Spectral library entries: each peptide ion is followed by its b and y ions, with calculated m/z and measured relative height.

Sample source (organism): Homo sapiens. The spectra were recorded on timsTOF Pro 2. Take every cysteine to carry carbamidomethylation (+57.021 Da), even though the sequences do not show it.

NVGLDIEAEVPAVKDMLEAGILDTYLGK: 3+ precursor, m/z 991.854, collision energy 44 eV
[214.119]=58 [b2]  [271.140]=23 [b3]  [317.218]=25 [y3]
[480.282]=34 [y4]  [499.251]=49 [b5]  [581.329]=19 [y5]
[612.335]=33 [b6]  [646.858]=43 [y12^2]  [696.356]=33 [y6]
[741.378]=24 [b7]  [809.440]=27 [y7]  [833.940]=11 [y15^2]
[883.474]=45 [y16^2]  [922.524]=25 [y8]  [941.457]=33 [b9]
[967.519]=43 [y18^2]  [979.546]=31 [y9]  [1050.583]=71 [y10]
[1081.574]=45 [y20^2]  [1083.062]=100 [b21^2]  [1117.093]=25 [y21^2]
[1179.626]=58 [y11]  [1181.614]=28 [y22^2]  [1238.156]=32 [y23^2]
[1295.670]=21 [y24^2]  [1380.722]=10 [y26^2]  [1385.715]=38 [b26^2]
[1423.750]=42 [y13]  [1435.779]=9 [b14]  [1538.777]=21 [y14]
[1666.872]=12 [y15]

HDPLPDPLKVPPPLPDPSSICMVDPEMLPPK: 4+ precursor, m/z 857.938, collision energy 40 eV
[244.166]=41 [y2]  [253.093]=40 [b2]  [341.218]=100 [y3]
[350.146]=10 [b3]  [406.223]=72 [y7^2]  [454.302]=39 [y4]
[463.230]=31 [b4]  [556.809]=52 [b10^2]  [605.335]=55 [b11^2]
[653.861]=25 [b12^2]  [658.806]=9 [y11^2]  [675.310]=11 [b6]
[714.385]=10 [y6]  [758.930]=37 [b14^2]  [807.456]=42 [b15^2]
[811.438]=47 [y7]  [850.906]=34 [y15^2]  [864.970]=25 [b16^2]
[885.446]=33 [b8]  [913.496]=54 [b17^2]  [926.465]=30 [y8]
[957.012]=26 [b18^2]  [1000.528]=24 [b19^2]  [1013.488]=73 [y18^2]
[1013.541]=50 [b9]  [1025.534]=10 [y9]  [1057.070]=51 [b20^2]
[1112.610]=34 [b10]  [1137.085]=20 [b21^2]  [1156.574]=24 [y10]
[1209.663]=9 [b11]  [1272.649]=30 [y23^2]  [1309.653]=37 [b24^2]
[1316.605]=9 [y11]  [1429.689]=10 [y12]

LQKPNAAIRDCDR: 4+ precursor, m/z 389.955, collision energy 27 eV
[450.177]=9 [y3]  [488.735]=59 [y8^2]  [545.757]=80 [y9^2]
[565.203]=34 [y4]  [594.283]=100 [y10^2]  [658.330]=19 [y11^2]

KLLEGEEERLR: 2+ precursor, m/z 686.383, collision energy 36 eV
[573.347]=36 [y4]  [670.377]=45 [b6]  [799.420]=33 [b7]
[888.453]=33 [y7]  [1130.580]=100 [y9]  [1197.647]=16 [b10]

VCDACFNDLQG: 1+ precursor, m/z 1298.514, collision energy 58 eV
[375.133]=50 [b3]  [446.170]=42 [b4]  [546.252]=39 [y5]
[606.201]=100 [b5]  [693.320]=77 [y6]  [753.269]=16 [b6]
[853.351]=60 [y7]  [867.312]=16 [b7]  [982.339]=84 [b8]
[1095.423]=65 [b9]  [1223.482]=26 [b10]

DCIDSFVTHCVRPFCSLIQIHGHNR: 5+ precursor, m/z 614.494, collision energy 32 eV
[276.065]=45 [b2]  [310.654]=65 [y5^2]  [426.221]=55 [y3]
[483.242]=50 [y4]  [620.301]=21 [y5]  [733.385]=22 [y6]
[741.375]=24 [y12^2]  [861.444]=9 [y7]  [974.528]=62 [y8]
[997.502]=51 [y16^2]  [1066.031]=10 [y17^2]  [1087.612]=51 [y9]
[1116.555]=100 [y18^2]  [1166.089]=28 [y19^2]  [1578.796]=52 [y13]

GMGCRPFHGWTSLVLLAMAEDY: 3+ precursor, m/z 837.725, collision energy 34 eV
[182.081]=65 [y1]  [297.108]=54 [y2]  [426.151]=33 [y3]
[497.188]=100 [y4]  [628.228]=39 [y5]  [644.279]=49 [b11^2]
[699.265]=29 [y6]  [744.337]=15 [b13^2]  [793.871]=69 [b14^2]
[806.344]=33 [b7]  [812.349]=48 [y7]  [850.413]=43 [b15^2]
[906.955]=50 [b16^2]  [925.434]=7 [y8]  [942.474]=56 [b17^2]
[1000.424]=44 [b9]  [1007.994]=39 [b18^2]  [1043.513]=15 [b19^2]
[1108.034]=8 [b20^2]  [1162.054]=19 [y20^2]  [1165.548]=22 [b21^2]

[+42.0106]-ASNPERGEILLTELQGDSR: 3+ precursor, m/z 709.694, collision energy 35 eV
[262.151]=73 [y2]  [315.130]=44 [b3]  [377.178]=29 [y3]
[412.183]=52 [b4]  [434.199]=75 [y4]  [442.199]=100 [b8^2]
[498.741]=75 [b9^2]  [509.762]=83 [y9^2]  [555.283]=89 [b10^2]
[562.258]=26 [y5]  [566.304]=60 [y10^2]  [611.825]=46 [b11^2]
[662.349]=30 [b12^2]  [675.342]=72 [y6]  [754.348]=30 [b7]
[804.385]=45 [y7]  [883.390]=33 [b8]  [905.432]=54 [y8]
[906.976]=59 [y16^2]  [996.474]=76 [b9]  [1007.514]=12 [y18^2]
[1018.516]=49 [y9]  [1109.559]=58 [b10]  [1131.600]=82 [y10]

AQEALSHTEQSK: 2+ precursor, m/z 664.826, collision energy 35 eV
[400.183]=80 [b4]  [491.246]=85 [y4]  [592.294]=80 [y5]
[729.353]=71 [y6]  [816.385]=74 [y7]  [929.469]=38 [y8]
[1000.506]=20 [y9]  [1095.506]=16 [b10]  [1129.548]=100 [y10]

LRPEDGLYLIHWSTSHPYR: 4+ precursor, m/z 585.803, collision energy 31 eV
[330.167]=28 [y5^2]  [338.182]=16 [y2]  [367.245]=24 [b3]
[424.206]=22 [y7^2]  [435.235]=59 [y3]  [517.246]=30 [y8^2]
[572.294]=38 [y4]  [585.776]=100 [y9^2]  [585.830]=28 [b10^2]
[611.315]=18 [b5]  [642.318]=42 [y10^2]  [654.359]=28 [b11^2]
[659.326]=10 [y5]  [668.336]=15 [b6]  [698.860]=53 [y11^2]
[760.374]=17 [y6]  [781.420]=47 [b7]  [847.406]=29 [y7]
[944.484]=44 [b8]  [1033.485]=8 [y8]  [1057.568]=26 [b9]
[1170.544]=15 [y9]  [1170.652]=14 [b10]  [1307.711]=15 [b11]

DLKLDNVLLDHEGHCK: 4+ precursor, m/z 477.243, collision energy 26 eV
[307.143]=16 [y2]  [384.166]=100 [y6^2]  [441.680]=58 [y7^2]
[470.297]=31 [b4]  [498.222]=52 [y8^2]  [501.224]=67 [y4]
[554.764]=62 [y9^2]  [570.319]=28 [b10^2]  [585.324]=54 [b5]
[604.298]=13 [y10^2]  [630.266]=27 [y5]  [699.367]=24 [b6]
[798.436]=39 [b7]

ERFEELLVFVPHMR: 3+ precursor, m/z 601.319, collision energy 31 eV
[222.113]=59 [y3^2]  [270.639]=57 [y4^2]  [433.219]=8 [b3]
[443.218]=22 [y3]  [499.784]=38 [y8^2]  [508.774]=48 [b8^2]
[540.271]=100 [y4]  [562.262]=9 [b4]  [639.340]=37 [y5]
[685.368]=33 [y11^2]  [691.305]=50 [b5]  [786.408]=26 [y6]
[804.389]=16 [b6]  [885.476]=9 [y7]  [917.473]=76 [b7]
[998.560]=34 [y8]  [1016.541]=32 [b8]  [1163.609]=24 [b9]